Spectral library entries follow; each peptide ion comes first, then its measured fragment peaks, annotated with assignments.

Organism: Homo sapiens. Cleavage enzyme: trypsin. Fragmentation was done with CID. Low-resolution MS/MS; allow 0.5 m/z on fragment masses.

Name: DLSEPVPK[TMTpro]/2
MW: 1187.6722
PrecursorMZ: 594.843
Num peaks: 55
197.18 3
199.06 2
201.06 3 a2
217.10 2
229.10 5 b2
274.72 8
298.16 4 b3-H2O
314.15 1
316.16 2 b3
321.28 1
372.48 1
372.79 17 y4 2+
373.25 3
398.29 2
399.17 2
413.16 2
417.13 1
427.15 25 b4-H2O
427.69 2
428.21 3
437.24 6 y5 2+
445.19 19 b4
446.22 1 b4 13C
451.33 4 y1
480.78 7 y6 2+
481.27 2
486.21 2
486.78 3
499.20 1
510.16 3
522.24 2
528.18 1
535.71 1
536.33 7
536.79 1
537.27 1
542.24 2
547.29 2
547.80 1
548.38 100 y2
549.35 11 y2 13C
550.06 1
577.34 4
585.84 8 prec-H2O 2+
586.37 6
613.29 2 a6
623.33 14 b6-H2O
624.27 2 b6-H2O 13C
641.36 46 b6
642.27 7 b6 13C
642.90 1
647.46 3 y3
738.31 1
744.52 73 y4
745.43 13 y4 13C
Probability correct: 0.99